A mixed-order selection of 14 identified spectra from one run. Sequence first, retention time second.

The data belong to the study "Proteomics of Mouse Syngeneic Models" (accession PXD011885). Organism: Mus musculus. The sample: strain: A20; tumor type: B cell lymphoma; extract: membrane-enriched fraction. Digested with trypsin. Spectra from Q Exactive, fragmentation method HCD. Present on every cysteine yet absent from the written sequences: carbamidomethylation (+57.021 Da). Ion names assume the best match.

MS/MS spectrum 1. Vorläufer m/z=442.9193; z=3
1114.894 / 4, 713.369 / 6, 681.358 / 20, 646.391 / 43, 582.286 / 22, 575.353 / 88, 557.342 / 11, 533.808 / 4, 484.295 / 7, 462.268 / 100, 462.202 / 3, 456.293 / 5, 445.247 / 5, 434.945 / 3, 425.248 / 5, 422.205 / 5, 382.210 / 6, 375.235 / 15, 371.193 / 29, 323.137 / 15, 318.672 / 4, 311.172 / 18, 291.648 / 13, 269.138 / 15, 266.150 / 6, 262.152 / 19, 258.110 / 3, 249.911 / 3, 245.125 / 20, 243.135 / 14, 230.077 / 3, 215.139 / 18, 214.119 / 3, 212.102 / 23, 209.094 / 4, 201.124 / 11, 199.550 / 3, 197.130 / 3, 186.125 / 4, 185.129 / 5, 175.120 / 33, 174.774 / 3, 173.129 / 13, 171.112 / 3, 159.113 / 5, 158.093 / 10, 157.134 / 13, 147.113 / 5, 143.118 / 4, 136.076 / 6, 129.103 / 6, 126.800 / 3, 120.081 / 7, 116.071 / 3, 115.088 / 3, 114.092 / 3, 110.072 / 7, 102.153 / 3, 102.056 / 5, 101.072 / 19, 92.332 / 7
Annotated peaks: 175.120 [y1]; 262.152 [y2]; 375.235 [y3]; 462.268 [y4]; 575.353 [y5]; 646.391 [y6]; 243.135 [b2]; 371.193 [b3]; 582.286 [b5]; 681.358 [b6]; 158.093 [y1-NH3]; 245.125 [y2-NH3]; 557.342 [y5-H2O]; 533.808 [y10-H2O 2+]; 215.139 [a2]; 143.118 [int. VA-CO]; 157.134 [int. AI-CO]; 171.112 [int. VA]; 173.129 [int. IS-CO]; 185.129 [int. AI]; 186.125 [int. NV-CO]; 201.124 [int. IS]; 212.102 [int. PN]; 214.119 [int. NV]; 258.110 [int. EQ]; 311.172 [int. PNV]; 382.210 [int. PNVA]; 101.072 [imm(Q)]; 102.056 [imm(E)]
Top candidate: LEQPNVAISLSR
P(correct): 0.99
Could also be: none
Elution time: 76.5 minutes

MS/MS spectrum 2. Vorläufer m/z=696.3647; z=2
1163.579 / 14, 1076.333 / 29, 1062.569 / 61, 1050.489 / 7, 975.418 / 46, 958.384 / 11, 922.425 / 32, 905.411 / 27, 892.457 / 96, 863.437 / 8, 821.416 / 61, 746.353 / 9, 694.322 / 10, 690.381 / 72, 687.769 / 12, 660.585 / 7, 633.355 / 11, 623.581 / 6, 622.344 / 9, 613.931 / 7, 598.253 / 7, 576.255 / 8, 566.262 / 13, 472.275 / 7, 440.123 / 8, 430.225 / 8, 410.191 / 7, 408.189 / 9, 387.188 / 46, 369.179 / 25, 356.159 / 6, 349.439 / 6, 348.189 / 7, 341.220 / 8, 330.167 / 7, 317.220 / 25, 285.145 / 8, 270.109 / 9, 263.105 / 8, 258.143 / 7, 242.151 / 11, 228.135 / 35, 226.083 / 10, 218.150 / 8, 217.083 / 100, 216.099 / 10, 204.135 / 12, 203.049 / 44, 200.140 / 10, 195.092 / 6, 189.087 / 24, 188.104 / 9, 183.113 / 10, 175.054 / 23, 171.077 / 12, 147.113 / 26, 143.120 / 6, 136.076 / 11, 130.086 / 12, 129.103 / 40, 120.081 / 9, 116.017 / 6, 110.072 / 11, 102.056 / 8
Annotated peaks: 147.113 [y1]; 218.150 [y2]; 317.220 [y3]; 633.355 [y7]; 690.381 [y8]; 821.416 [y9]; 892.457 [y10]; 1062.569 [y12]; 217.083 [b2]; 330.167 [b3]; 387.188 [b4]; 129.103 [y1-H2O]; 130.086 [y1-NH3]; 200.140 [y2-H2O]; 472.275 [y5-NH3]; 369.179 [b4-H2O]; 189.087 [a2]; 242.151 [int. GIA]; 102.056 [imm(E)]
Top candidate: SEIGIAMGSGTAVAK
P(correct): 0.99
Could also be: none
Elution time: 70.0 minutes

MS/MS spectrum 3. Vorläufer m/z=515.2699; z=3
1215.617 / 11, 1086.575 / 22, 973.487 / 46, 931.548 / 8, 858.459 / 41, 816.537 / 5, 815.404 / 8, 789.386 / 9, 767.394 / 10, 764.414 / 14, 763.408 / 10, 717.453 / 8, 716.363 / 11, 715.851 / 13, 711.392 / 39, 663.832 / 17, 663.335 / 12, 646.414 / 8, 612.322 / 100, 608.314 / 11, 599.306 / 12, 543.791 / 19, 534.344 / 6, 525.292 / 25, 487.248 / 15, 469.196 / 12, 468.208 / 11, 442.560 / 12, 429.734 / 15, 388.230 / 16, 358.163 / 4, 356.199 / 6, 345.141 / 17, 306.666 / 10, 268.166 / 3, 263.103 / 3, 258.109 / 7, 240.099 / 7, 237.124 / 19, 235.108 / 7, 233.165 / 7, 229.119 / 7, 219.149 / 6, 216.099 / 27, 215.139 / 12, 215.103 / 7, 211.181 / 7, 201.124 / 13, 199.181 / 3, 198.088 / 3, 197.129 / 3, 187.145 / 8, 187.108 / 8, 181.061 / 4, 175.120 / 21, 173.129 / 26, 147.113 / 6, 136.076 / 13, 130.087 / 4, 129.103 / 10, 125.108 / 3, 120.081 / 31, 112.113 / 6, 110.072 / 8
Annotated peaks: 175.120 [y1]; 388.230 [y3]; 525.292 [y4]; 612.322 [y5]; 306.666 [y5 2+]; 711.392 [y6]; 356.199 [y6 2+]; 858.459 [y7]; 429.734 [y7 2+]; 973.487 [y8]; 487.248 [y8 2+]; 1086.575 [y9]; 543.791 [y9 2+]; 1215.617 [y10]; 608.314 [y10 2+]; 715.851 [y12 2+]; 201.124 [b2]; 599.306 [y10-H2O 2+]; 663.335 [y11-H2O 2+]; 663.832 [y11-NH3 2+]; 815.404 [b7-H2O]; 173.129 [a2]; 187.108 [int. VS]; 198.088 [int. SQ-H2O]; 216.099 [int. SQ]; 229.119 [int. LD]; 235.108 [int. DF-CO]; 240.099 [int. QE-H2O]; 258.109 [int. QE]; 263.103 [int. DF]; 345.141 [int. SQE]; 358.163 [int. ELD]; 110.072 [imm(H)]; 120.081 [imm(F)]
Top candidate: LSQELDFVSHNVR
P(correct): 0.99
Could also be: none
Elution time: 72.3 minutes

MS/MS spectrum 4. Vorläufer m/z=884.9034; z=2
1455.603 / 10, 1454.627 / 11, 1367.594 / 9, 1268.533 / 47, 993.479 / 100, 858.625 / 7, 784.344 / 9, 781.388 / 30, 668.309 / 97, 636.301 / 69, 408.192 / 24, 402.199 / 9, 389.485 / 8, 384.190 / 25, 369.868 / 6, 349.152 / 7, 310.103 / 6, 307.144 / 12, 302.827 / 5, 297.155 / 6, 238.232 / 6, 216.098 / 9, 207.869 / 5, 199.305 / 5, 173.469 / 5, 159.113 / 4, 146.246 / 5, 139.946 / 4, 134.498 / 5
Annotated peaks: 307.144 [y2]; 408.192 [y3]; 668.309 [y5]; 781.388 [y6]; 993.479 [y8]; 1268.533 [y10]; 1367.594 [y11]; 1454.627 [y12]; 402.199 [b4]; 297.155 [b3-H2O]; 384.190 [b4-H2O]; 159.113 [a2]; 216.098 [int. SQ]
Top candidate: VSQSVCDPDLPYTCK
P(correct): 0.99
Could also be: none
Elution time: 68.9 minutes

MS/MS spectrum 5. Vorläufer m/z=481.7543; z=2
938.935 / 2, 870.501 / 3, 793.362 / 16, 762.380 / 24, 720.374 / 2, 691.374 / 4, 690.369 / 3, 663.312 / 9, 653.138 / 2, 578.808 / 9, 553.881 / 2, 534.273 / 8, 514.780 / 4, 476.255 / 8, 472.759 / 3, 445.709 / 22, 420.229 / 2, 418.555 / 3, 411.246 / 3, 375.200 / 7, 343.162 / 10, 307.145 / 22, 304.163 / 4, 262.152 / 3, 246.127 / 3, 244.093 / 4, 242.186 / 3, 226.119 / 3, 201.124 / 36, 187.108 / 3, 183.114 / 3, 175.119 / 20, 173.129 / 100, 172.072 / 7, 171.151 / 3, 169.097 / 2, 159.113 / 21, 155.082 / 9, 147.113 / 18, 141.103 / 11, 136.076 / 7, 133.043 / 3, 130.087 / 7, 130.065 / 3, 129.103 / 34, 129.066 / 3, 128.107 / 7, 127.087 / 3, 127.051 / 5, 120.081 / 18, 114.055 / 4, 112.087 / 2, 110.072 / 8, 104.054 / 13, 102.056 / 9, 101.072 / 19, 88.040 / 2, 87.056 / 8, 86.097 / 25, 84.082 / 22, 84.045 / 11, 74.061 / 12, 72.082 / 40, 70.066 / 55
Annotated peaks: 147.113 [y1]; 307.145 [y2]; 420.229 [y3]; 534.273 [y4]; 663.312 [y5]; 762.380 [y6]; 201.124 [b2]; 129.103 [y1-H2O]; 130.087 [y1-NH3]; 183.114 [b2-H2O]; 74.061 [a1]; 173.129 [a2]; 244.093 [int. EN]; 343.162 [int. VEN]; 72.082 [imm(V)]; 84.045 [imm(E-H2O)]; 84.082 [imm(K-NH3)]; 86.097 [imm(L/I)]; 87.056 [imm(N)]; 102.056 [imm(E)]; 133.043 [imm(C(cam))]
Top candidate: TVVENICK
P(correct): 0.99
Could also be: none
Elution time: 41.4 minutes

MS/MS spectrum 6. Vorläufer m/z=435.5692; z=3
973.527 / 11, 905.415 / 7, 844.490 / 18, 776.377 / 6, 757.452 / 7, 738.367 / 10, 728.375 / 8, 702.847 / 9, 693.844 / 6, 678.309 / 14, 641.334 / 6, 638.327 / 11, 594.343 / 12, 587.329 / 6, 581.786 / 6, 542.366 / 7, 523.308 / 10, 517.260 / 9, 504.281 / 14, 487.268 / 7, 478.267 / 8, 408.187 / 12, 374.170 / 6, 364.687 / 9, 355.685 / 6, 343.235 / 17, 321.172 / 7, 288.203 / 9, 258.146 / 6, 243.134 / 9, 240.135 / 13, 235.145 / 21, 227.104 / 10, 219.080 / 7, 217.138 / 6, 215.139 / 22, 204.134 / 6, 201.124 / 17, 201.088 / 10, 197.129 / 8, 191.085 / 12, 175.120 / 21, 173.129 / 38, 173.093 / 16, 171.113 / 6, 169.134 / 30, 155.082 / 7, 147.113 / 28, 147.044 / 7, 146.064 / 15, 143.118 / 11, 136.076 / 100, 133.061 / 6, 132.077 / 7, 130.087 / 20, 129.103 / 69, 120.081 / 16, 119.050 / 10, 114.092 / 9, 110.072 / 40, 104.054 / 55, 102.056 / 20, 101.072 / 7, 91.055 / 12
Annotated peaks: 147.113 [y1]; 343.235 [y3]; 542.366 [y5]; 757.452 [y7]; 844.490 [y8]; 973.527 [y9]; 487.268 [y9 2+]; 587.329 [y11 2+]; 219.080 [b2]; 129.103 [y1-H2O]; 130.087 [y1-NH3]; 478.267 [y9-H2O 2+]; 191.085 [a2]; 374.170 [int. SSQA]; 101.072 [imm(Q)]; 102.056 [imm(E)]; 104.054 [imm(M)]
Top candidate: MSLESSQAKPVK
P(correct): 0.99
Could also be: none
Elution time: 37.8 minutes

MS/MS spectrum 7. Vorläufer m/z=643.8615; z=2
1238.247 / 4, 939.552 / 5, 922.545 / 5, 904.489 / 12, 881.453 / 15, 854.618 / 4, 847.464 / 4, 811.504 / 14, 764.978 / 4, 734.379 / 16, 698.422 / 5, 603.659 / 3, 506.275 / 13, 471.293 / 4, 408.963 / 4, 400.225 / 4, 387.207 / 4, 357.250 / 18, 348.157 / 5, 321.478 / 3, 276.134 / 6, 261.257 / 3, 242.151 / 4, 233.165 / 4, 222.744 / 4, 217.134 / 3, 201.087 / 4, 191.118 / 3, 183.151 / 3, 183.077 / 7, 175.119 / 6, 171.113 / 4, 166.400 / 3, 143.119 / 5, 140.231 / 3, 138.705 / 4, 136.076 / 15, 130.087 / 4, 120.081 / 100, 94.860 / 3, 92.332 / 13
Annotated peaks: 357.250 [y3]; 471.293 [y4]; 698.422 [y6]; 811.504 [y7]; 201.087 [b2]; 348.157 [b3]; 130.087 [y1-NH3]; 922.545 [y8-NH3]; 183.077 [b2-H2O]; 242.151 [int. QI]; 276.134 [int. FQ]; 120.081 [imm(F)]
Top candidate: (ac)-SAFQINLNPLK
P(correct): 0.99
Could also be: none
Elution time: 119.6 minutes

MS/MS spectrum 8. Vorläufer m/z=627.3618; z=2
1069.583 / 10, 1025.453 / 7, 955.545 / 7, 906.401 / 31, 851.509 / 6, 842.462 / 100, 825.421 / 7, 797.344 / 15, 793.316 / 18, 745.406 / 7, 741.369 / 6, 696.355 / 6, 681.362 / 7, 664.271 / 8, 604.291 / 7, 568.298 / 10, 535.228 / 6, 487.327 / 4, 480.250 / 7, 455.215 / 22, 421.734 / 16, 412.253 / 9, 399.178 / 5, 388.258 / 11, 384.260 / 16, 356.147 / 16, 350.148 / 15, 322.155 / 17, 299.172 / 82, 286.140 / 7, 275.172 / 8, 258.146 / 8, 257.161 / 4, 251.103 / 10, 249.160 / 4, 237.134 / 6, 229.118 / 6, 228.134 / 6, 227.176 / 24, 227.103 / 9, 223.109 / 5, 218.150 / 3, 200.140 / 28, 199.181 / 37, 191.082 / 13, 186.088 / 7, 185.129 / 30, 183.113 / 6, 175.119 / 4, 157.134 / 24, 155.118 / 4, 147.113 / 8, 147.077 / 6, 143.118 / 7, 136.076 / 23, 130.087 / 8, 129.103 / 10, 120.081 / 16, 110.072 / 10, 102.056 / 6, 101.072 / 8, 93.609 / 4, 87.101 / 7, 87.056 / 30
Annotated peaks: 147.113 [y1]; 275.172 [y2]; 388.258 [y3]; 487.327 [y4]; 745.406 [y6]; 842.462 [y7]; 421.734 [y7 2+]; 955.545 [y8]; 1069.583 [y9]; 185.129 [b2]; 299.172 [b3]; 412.253 [b4]; 129.103 [y1-H2O]; 130.087 [y1-NH3]; 257.161 [y2-H2O]; 258.146 [y2-NH3]; 157.134 [a2]; 384.260 [a4]; 356.147 [int. PEE]; 455.215 [int. PEEV]; 568.298 [int. PEEVI]; 696.355 [int. PEEVIQ]; 87.056 [imm(N)]; 101.072 [imm(Q)]; 102.056 [imm(E)]
Top candidate: LANLPEEVIQK
P(correct): 0.99
Could also be: none
Elution time: 74.8 minutes

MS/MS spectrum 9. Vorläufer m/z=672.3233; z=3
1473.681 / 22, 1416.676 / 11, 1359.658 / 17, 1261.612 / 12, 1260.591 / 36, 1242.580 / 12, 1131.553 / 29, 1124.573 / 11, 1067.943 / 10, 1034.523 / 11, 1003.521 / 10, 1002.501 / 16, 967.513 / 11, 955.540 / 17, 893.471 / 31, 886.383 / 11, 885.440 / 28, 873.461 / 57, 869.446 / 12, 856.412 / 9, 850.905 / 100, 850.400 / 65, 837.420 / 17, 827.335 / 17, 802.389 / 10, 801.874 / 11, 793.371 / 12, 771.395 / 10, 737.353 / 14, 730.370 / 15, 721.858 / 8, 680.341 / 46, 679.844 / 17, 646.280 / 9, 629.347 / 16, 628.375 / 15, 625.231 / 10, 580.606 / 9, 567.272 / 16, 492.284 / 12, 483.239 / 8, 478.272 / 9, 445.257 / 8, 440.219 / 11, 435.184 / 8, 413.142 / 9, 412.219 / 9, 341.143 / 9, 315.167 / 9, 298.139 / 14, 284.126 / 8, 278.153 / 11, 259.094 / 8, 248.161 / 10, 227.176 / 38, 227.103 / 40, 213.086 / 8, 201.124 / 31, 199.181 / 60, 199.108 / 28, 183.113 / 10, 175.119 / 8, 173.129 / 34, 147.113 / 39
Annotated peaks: 147.113 [y1]; 278.153 [y2]; 492.284 [y4]; 629.347 [y5]; 873.461 [y7]; 1002.501 [y8]; 1131.553 [y9]; 1260.591 [y10]; 1359.658 [y11]; 680.341 [y11 2+]; 1416.676 [y12]; 1473.681 [y13]; 737.353 [y13 2+]; 801.874 [y14 2+]; 850.400 [y15 2+]; 567.272 [y15 3+]; 201.124 [b2]; 1242.580 [y10-H2O]; 793.371 [y14-NH3 2+]; 183.113 [b2-H2O]; 298.139 [b3-H2O]; 173.129 [a2]; 199.108 [int. PE-CO]; 213.086 [int. DP]; 227.103 [int. PE]; 259.094 [int. EE]; 284.126 [int. PEG]; 341.143 [int. PEGG]; 483.239 [int. HTIM]; 850.905 [y15 2+ isotope]
Top candidate: LSDPEGGVEEEPFHTIMK
P(correct): 0.99
Could also be: none
Elution time: 84.4 minutes

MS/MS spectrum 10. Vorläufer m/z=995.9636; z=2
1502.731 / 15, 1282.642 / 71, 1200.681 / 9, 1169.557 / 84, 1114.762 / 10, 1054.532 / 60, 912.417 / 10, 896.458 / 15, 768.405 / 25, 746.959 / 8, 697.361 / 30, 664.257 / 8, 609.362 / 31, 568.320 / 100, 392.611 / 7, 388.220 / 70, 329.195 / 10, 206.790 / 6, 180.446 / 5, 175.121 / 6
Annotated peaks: 175.121 [y1]; 329.195 [y3]; 568.320 [y6]; 697.361 [y7]; 768.405 [y8]; 896.458 [y9]; 1054.532 [y11]; 1169.557 [y12]; 1282.642 [y13]; 1502.731 [y15]
Top candidate: SGETNGYLDGTQAEPAAGPR
P(correct): 0.99
Could also be: none
Elution time: 62.8 minutes

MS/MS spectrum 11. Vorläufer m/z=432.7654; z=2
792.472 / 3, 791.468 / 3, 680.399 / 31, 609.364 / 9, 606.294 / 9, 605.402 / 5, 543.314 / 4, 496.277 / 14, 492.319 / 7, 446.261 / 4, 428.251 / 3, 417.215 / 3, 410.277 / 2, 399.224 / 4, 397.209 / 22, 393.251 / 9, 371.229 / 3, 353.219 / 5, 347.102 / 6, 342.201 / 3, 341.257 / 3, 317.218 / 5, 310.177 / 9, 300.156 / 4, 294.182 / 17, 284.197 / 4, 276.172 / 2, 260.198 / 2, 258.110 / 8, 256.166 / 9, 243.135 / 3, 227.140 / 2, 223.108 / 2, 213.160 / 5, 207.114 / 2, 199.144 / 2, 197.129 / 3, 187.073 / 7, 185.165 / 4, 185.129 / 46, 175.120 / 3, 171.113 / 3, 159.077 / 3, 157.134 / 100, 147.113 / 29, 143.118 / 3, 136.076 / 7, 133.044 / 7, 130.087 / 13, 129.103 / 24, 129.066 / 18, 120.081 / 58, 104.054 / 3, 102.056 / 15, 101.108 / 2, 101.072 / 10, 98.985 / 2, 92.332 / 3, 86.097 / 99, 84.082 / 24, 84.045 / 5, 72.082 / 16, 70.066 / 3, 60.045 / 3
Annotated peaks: 147.113 [y1]; 310.177 [y2]; 397.209 [y3]; 496.277 [y4]; 609.364 [y5]; 680.399 [y6]; 185.129 [b2]; 256.166 [b3]; 129.103 [y1-H2O]; 130.087 [y1-NH3]; 157.134 [a2]; 185.165 [int. LV-CO]; 213.160 [int. LV]; 284.197 [int. ALV]; 371.229 [int. ALVS]; 60.045 [imm(S)]; 72.082 [imm(V)]; 84.082 [imm(K-NH3)]; 86.097 [imm(L/I)]; 101.108 [imm(K)]; 136.076 [imm(Y)]
Top candidate: ALALVSYK
P(correct): 0.99
Could also be: none
Another precursor seems to contribute: AGEIVVFK (2+, m/z 431.76): 129.066 [b2]; 258.110 [b3]; 294.182 [y2]; 393.251 [y3]; 492.319 [y4]; 605.402 [y5]; 791.468 [y7]
Elution time: 64.6 minutes

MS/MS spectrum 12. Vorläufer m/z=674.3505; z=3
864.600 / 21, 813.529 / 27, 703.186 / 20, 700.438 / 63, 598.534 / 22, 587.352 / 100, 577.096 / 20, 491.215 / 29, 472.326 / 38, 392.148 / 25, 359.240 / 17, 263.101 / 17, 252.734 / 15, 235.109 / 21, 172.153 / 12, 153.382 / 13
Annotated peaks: 359.240 [y3]; 472.326 [y4]; 587.352 [y5]; 700.438 [y6]; 813.529 [y7]; 263.101 [b2]; 392.148 [b3]; 491.215 [b4]; 235.109 [a2]
Top candidate: FDEVVSLCEELIDLALR
P(correct): 0.99
Could also be: none
Elution time: 155.6 minutes

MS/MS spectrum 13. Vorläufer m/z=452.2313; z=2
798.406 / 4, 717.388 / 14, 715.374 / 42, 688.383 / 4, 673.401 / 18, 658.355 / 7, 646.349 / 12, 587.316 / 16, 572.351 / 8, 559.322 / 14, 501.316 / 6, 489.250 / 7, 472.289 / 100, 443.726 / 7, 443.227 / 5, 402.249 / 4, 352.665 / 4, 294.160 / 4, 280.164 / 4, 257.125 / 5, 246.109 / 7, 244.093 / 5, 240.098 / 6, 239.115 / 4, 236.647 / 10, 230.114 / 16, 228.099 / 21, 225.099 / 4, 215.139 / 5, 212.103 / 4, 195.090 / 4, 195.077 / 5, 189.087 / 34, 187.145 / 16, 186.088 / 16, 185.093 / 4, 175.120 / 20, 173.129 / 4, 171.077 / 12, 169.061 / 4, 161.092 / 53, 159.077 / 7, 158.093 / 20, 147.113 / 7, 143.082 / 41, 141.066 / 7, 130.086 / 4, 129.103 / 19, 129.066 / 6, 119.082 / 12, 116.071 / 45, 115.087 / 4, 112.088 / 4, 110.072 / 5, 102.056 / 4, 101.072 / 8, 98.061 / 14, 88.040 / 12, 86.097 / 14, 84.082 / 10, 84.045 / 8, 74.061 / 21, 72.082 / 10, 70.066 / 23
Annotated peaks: 175.120 [y1]; 472.289 [y4]; 236.647 [y4 2+]; 587.316 [y5]; 294.160 [y5 2+]; 658.355 [y6]; 715.374 [y7]; 189.087 [b2]; 246.109 [b3]; 158.093 [y1-NH3]; 798.406 [y8-H2O]; 171.077 [b2-H2O]; 228.099 [b3-H2O]; 161.092 [a2]; 443.227 [precursor-H2O 2+]; 101.072 [int. GA-CO]; 129.066 [int. GA]; 141.066 [int. TG-H2O]; 159.077 [int. TG]; 212.103 [int. TGA-H2O]; 230.114 [int. TGA]; 244.093 [int. GAD]; 70.066 [imm(P)]; 72.082 [imm(V)]; 74.061 [imm(T)]; 88.040 [imm(D)]; 112.088 [imm(R-NH3)]
Top candidate: STGADPVTR
P(correct): 0.99
Could also be: none
Elution time: 26.8 minutes

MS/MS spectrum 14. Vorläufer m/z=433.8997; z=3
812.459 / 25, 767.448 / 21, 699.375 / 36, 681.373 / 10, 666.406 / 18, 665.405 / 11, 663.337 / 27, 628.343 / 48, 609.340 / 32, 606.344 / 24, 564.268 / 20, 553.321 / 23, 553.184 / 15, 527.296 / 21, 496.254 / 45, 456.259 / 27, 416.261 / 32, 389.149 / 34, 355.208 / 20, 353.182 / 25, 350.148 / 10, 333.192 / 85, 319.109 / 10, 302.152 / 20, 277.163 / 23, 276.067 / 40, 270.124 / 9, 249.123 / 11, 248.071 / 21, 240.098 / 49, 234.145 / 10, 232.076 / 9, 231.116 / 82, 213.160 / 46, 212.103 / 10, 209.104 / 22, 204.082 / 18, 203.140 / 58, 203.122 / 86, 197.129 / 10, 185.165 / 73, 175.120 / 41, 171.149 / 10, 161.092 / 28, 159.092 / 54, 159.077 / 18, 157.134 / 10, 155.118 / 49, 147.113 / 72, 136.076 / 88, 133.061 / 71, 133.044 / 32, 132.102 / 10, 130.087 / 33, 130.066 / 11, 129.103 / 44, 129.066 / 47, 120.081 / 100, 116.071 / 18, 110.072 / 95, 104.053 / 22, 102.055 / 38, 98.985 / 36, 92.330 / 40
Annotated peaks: 147.113 [y1]; 355.208 [y3]; 456.259 [y4]; 527.296 [y5]; 628.343 [y6]; 699.375 [y7]; 812.459 [y8]; 276.067 [b2]; 389.149 [b3]; 129.103 [y1-H2O]; 130.087 [y1-NH3]; 681.373 [y7-H2O]; 248.071 [a2]; 110.072 [imm(H)]; 133.044 [imm(C(cam))]
Top candidate: DCLVLATATHAK
P(correct): 0.99
Could also be: none
Elution time: 58.2 minutes